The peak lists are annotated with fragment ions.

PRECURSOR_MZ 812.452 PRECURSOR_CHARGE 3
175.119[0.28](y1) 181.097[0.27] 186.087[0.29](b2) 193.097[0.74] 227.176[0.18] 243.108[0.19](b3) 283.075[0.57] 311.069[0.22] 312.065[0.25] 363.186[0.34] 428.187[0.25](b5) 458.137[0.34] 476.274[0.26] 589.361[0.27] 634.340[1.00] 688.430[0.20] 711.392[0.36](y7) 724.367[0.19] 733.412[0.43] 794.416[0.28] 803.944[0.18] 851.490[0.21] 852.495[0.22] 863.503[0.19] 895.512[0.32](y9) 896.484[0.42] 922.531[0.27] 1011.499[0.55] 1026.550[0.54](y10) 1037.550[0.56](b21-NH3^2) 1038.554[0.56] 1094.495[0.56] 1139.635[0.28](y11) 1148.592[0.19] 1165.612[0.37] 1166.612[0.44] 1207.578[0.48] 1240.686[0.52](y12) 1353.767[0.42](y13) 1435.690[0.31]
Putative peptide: NAGNAVLLETVLTIMAIHSAAGLR
Est. probability: 90%
Could also be: nothing close
Elemental formula: C106H183N31O32S | Explained intensity: 28% | Bonds covered: 10 of 23 | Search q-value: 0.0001 | Protein match: AP-1 complex subunit gamma-like 2 (Ap1g2, O88512) | Neutral mass: 2434.334 Da | Stretches of unproven order: N1-A2, N4-A5, V6-V11, A16-I17, H18-L23

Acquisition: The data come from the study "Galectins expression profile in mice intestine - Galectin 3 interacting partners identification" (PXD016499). The sample under study is from Mus musculus. Digestion of the proteins employed trypsin. Ions fragmented via HCD.